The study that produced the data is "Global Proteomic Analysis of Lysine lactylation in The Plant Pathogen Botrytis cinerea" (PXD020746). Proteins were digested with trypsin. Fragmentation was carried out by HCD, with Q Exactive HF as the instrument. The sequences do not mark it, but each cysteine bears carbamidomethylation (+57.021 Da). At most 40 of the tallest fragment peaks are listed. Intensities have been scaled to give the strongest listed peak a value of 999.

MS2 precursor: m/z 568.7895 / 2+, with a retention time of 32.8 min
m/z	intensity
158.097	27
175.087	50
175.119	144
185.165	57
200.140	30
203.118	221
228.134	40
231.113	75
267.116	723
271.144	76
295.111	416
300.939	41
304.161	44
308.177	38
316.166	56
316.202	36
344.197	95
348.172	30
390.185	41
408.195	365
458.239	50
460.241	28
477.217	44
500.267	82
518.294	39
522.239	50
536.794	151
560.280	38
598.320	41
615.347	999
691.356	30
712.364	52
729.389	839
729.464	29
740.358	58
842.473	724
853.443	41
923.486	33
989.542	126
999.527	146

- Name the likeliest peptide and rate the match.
  M(+15.99)FLNPK(+86.04)ER, high, 90%

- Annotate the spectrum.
  y4 615.347, y5 729.389, y6 842.473, a2 267.116, b2 295.111, b3 408.195, p-CH4SO++ 536.794, y1 175.119, y7 989.542, b3-CH4SO 344.197, b2-CH4SO 231.113, y5-NH3 712.364, b4 522.239, b4-CH4SO 458.239, y2 304.161, y4-NH3 598.320, b3-H2O 390.185, internal LN 228.134, y3 518.294, y4++ 308.177, p-NH3++ 560.280, internal LN-CO 200.140

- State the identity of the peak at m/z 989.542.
  What appears at m/z 989.542 is y7, namely the last 7 residues (FLNPKER), charge 1+.

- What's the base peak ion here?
  Ion y4 is the peak at m/z 615.347: the last 4 residues (PKER), charge 1+.

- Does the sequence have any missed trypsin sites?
  No missed sites.